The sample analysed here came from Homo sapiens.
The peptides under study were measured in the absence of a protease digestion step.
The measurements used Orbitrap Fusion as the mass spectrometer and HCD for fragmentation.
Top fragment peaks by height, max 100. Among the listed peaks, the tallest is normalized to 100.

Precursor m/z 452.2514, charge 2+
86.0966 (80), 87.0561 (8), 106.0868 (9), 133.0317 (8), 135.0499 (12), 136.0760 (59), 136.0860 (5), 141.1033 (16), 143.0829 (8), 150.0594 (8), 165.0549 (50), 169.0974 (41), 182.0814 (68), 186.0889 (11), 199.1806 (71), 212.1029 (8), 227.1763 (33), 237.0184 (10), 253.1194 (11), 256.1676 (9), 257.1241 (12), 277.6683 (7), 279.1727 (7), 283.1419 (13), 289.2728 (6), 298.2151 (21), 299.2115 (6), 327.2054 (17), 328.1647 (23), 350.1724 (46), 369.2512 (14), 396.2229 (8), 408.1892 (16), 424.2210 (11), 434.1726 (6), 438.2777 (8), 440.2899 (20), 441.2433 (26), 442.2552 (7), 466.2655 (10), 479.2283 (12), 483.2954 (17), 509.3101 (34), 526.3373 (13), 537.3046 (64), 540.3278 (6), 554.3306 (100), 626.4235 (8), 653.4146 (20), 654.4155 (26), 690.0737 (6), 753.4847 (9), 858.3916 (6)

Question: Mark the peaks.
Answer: 182.0814 (y1 +Y) | 253.1194 (y2 +A) | 350.1724 (y3 +P) | 227.1763 (b2 +IL) | 298.2151 (b3 +A) | 369.2512 (b4 +A) | 440.2899 (b5 +A) | 554.3306 (b6 +N) | 537.3046 (b6-NH3) | 199.1806 (a2) | 526.3373 (a6) | 141.1033 (int(PA-CO)) | 143.0829 (int(AA)) | 169.0974 (int(PA)) | 186.0889 (int(AN)) | 212.1029 (int(NP)) | 256.1676 (int(LAA)) | 257.1241 (int(AAN)) | 283.1419 (int(ANP)) | 327.2054 (int(LAAA)) | 328.1647 (int(AAAN)) | 86.0966 (L/I immonium) | 87.0561 (N immonium) | 136.0760 (Y immonium)

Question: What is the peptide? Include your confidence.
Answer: ILAAANPAY
Confidence: 0.99
Other possibilities: none in contention

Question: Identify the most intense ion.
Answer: The ion b6 gives the peak at m/z 554.3306; it corresponds to the first 6 residues (ILAAAN), charge 1+.

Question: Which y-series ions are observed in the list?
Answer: y1, y2 and y3.